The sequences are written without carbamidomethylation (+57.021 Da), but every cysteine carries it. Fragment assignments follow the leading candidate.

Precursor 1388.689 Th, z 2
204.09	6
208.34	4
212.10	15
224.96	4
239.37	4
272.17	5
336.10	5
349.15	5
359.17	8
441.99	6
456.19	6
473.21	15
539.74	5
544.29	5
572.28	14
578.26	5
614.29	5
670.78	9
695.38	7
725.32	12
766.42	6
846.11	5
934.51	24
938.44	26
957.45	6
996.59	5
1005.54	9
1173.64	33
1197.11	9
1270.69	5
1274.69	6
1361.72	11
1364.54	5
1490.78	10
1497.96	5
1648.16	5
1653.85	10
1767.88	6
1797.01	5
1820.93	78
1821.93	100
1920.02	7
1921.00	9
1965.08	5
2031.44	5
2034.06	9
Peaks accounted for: 272.17 -> y2 +PR | 695.38 -> y7 | 766.42 -> y8 +A | 934.51 -> y10 +PA | 1005.54 -> y11 +A | 1173.64 -> y13 +PA | 1274.69 -> y14 +T | 1361.72 -> y15 +S | 1820.93 -> y19 | 1920.02 -> y20 +V | 2034.06 -> y21 +N | 578.26 -> b6-H2O | 725.32 -> b7-H2O | 938.44 -> b9-H2O | 212.10 -> internal PN | 359.17 -> internal PNF | 473.21 -> internal PNFN | 572.28 -> internal PNFNV | 614.29 -> internal PSAPNF | 1821.93 -> y19+i
Sequence: EPSAPNFNVPAYQSTPAAPAAGPTPAPR
Est. probability: 0.90
Mods: none
Theoretical neutral mass: 2775.3616 Da
Matched intensity: 72%
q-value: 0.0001
From protein: Programmed cell death 6-interacting protein (pdcd6ip, A0A671U1Q6)
Position in protein: 715-742
Taxon: Sparus aurata
Order not fixed by the main ion series: E1-F7, P10-Q13, P16-A17, P19-A20, G22-A26, P27-R28

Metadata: Species of origin: Sparus aurata. Experimental condition: material: skin mucus; treatment: hypoxia. Cleaved with trypsin. The experiment used Q Exactive as its mass spectrometer.